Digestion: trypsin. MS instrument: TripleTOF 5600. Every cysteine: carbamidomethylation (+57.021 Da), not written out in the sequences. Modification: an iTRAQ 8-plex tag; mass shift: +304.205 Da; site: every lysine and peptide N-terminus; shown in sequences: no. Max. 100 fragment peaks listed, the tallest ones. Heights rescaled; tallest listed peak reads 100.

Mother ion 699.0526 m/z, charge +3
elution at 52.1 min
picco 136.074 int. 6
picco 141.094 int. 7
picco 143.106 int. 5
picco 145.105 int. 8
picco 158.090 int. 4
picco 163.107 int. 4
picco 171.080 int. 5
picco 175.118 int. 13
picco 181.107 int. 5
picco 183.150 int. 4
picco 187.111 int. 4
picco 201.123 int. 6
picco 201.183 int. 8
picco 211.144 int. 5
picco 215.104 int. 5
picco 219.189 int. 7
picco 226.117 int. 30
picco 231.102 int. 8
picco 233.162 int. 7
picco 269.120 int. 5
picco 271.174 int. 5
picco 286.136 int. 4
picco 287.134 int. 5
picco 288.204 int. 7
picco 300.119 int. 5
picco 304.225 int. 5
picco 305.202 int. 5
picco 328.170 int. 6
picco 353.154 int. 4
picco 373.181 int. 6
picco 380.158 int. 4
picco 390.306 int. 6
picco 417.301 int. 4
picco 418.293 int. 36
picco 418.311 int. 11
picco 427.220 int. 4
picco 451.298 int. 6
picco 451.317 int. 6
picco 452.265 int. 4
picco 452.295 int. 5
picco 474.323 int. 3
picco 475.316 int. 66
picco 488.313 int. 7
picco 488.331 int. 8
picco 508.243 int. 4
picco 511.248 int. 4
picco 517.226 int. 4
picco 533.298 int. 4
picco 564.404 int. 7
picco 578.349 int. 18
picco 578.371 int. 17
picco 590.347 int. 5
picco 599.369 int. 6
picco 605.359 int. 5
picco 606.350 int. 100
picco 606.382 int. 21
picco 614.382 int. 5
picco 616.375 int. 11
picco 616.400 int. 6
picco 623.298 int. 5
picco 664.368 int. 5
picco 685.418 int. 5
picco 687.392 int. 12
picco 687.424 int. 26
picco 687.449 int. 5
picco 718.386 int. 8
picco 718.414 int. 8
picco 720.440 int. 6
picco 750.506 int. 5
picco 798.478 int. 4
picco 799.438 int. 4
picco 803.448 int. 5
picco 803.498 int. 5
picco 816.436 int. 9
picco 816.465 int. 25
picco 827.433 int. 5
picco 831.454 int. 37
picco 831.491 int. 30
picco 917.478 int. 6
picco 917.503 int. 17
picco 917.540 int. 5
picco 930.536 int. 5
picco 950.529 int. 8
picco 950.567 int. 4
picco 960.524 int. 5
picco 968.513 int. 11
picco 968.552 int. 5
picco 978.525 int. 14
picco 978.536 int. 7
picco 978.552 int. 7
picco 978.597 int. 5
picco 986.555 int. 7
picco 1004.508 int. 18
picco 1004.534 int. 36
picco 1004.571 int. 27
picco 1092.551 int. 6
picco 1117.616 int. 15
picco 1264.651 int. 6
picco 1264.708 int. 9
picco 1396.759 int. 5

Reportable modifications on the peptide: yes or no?
Nope.

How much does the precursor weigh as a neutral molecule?
2094.136 Da, the result of (m/z minus 1.00728) times 3.

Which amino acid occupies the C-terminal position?
That is arginine (R).

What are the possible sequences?
- LGMPQFLSTEAQSLLR (99%)

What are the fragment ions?
158.09 = y1-NH3, 175.12 = y1, 201.12 = int(LS), 226.12 = int(PQ), 271.17 = y2-NH3, 287.13 = int(AQS), 288.20 = y2, 390.31 = a1, 418.29 = b1, 475.32 = b2, 488.31 = y4, 578.37 = a3, 606.35 = b3, 616.38 = y5, 687.42 = y6, 799.44 = y7-NH3, 816.47 = y7, 831.45 = b5, 917.50 = y8, 960.52 = b6-H2O, 978.54 = b6, 1004.53 = y9, 1117.62 = y10, 1264.71 = y11

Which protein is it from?
Ribosomal protein S6 kinase (RPS6KA2, A0ABI7YPK5), residues 354 to 369; the same sequence is also encoded elsewhere (other genes: 1).

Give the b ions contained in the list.
b1, b2, b3, b5 and b6.

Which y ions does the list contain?
y1, y2, y4, y5, y6, y7, y8, y9, y10 and y11.

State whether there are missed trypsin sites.
There are none.